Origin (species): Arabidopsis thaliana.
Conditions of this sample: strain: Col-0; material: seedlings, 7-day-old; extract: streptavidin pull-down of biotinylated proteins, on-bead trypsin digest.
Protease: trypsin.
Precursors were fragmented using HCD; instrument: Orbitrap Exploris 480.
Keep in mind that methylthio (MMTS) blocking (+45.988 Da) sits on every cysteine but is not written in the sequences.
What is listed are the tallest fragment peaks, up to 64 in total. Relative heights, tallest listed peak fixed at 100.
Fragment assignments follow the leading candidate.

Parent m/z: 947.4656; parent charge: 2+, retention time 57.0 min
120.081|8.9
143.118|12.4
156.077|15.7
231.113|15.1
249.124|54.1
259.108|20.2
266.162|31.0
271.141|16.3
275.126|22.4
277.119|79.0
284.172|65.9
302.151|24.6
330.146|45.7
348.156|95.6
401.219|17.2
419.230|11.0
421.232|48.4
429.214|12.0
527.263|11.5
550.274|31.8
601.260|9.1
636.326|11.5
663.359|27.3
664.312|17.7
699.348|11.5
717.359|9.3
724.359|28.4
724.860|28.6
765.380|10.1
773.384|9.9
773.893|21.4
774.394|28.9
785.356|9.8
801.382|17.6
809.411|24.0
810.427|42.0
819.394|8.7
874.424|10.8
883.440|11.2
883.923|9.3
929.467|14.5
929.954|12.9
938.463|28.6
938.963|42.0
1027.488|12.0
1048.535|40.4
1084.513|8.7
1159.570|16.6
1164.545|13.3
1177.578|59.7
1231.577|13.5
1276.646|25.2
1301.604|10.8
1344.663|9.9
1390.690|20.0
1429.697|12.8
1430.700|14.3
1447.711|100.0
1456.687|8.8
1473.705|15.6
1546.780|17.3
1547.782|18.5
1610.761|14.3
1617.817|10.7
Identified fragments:
284.172,y2
421.232,y3
550.274,y4
663.359,y5
810.427,y6
1048.535,y8
1177.578,y9
1276.646,y10
1390.690,y11
1447.711,y12
724.359,y12(2+)
1546.780,y13
773.893,y13(2+)
1617.817,y14
809.411,y14(2+)
277.119,b2
348.156,b3
717.359,b7
1084.513,b10
1231.577,b11
1344.663,b12
1473.705,b13
1610.761,b14
266.162,y2-18
929.467,y7-18
1159.570,y9-18
1429.697,y12-18
765.380,y13-17(2+)
259.108,b2-18
330.146,b3-18
429.214,b4-18
601.260,b6-17
699.348,b7-18
1456.687,b13-17
249.124,a2
938.463,prec-18(2+)
938.963,prec-17(2+)
271.141,VGN internal
275.126,HH internal
527.263,HFIE internal
120.081,F immonium
724.860,y12(2+) isotope
774.394,y13(2+) isotope
1430.700,y12-18 isotope
1547.782,y13 isotope
Rank 1: EFAVGNVETHFIEHHK [0.99]
Precursor error: -0.2 ppm; Bonds covered: 12 of 15; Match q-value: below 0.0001; Observed mass: 1892.917 Da; Order not fixed by the main ion series: E1-F2, T9-H10, H15-K16